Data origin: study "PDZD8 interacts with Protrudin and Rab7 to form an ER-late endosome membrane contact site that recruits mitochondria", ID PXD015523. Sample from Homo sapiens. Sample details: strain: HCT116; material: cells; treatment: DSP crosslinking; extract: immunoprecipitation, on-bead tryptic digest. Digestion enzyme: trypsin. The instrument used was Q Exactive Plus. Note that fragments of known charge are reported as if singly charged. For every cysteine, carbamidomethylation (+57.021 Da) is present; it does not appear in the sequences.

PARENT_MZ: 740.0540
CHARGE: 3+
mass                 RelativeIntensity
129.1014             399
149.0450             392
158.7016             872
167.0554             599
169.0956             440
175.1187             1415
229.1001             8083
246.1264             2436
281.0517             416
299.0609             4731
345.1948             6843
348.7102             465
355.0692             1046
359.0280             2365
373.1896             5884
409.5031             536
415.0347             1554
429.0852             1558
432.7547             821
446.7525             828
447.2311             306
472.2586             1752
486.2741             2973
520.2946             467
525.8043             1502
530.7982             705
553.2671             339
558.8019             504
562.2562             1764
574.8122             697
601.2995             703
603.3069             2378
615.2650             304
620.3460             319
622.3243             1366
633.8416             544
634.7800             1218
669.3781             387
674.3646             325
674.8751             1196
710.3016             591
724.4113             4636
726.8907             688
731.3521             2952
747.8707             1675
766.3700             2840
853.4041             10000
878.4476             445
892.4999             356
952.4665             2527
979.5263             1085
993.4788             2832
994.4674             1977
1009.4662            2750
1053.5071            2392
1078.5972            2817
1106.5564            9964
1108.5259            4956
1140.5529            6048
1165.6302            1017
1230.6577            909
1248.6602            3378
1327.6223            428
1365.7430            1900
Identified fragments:
175.1187  y1
446.7525  b9++
530.7982  b11-H2O++
574.8122  b12-NH3++
603.3069  y5
633.8416  b13++
674.3646  b14-H2O++
724.4113  b7
726.8907  b15++
747.8707  y14++
766.3700  y6
853.4041  y7
892.4999  b9
952.4665  y8
979.5263  b10
1053.5071  y9
1078.5972  b11
1140.5529  y10
1165.6302  b12
1248.6602  b13-H2O
1365.7430  b14
Possible identities:
#1 GRKEPGVPASVSTVSYGELER - confident, 99%
Modified residues: none
Formula: C95H156N28O33
Theoretical neutral mass: 2217.1390 Da
Precursor mass error: +0.5 ppm
Bond coverage: 10 of 20